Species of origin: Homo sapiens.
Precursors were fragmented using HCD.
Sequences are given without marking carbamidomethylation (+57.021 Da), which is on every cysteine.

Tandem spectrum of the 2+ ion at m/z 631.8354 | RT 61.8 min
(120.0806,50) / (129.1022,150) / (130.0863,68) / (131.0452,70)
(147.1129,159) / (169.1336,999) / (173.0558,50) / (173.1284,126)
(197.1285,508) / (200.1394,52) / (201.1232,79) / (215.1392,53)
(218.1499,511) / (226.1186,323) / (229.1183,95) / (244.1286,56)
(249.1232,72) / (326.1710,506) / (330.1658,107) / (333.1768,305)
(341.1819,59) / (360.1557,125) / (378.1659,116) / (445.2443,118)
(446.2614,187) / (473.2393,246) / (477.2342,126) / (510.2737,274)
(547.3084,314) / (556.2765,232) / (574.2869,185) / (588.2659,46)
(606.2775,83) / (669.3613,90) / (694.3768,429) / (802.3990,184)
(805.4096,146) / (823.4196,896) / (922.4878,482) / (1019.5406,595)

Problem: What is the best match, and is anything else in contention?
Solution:
  (carb)-SLPVEFTIDAK | 99%

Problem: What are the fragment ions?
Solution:
ion	m/z
y1	147.1129
y2	218.1499
y3	333.1768
y4	446.2614
y5	547.3084
y6	694.3768
y7	823.4196
y8	922.4878
y9	1019.5406
y9++	510.2737
b1	131.0452
b2	244.1286
b3	341.1819
y1-H2O	129.1022
y1-NH3	130.0863
y2-H2O	200.1394
y2-NH3	201.1232
y7-H2O	805.4096
b2-H2O	226.1186
internal PV-CO	169.1336
internal PV	197.1285
internal TI	215.1392
internal VE	229.1183
internal FT	249.1232
internal PVE	326.1710
internal TID	330.1658
internal EFT-H2O	360.1557
internal EFT	378.1659
internal PVEF	473.2393
internal VEFT	477.2342
internal PVEFT	574.2869
immonium F	120.0806

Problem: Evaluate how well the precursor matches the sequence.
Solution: Error +0.7 ppm vs. calculated m/z 631.8350.

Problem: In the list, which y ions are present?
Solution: y1, y2, y3, y4, y5, y6, y7, y8 and y9.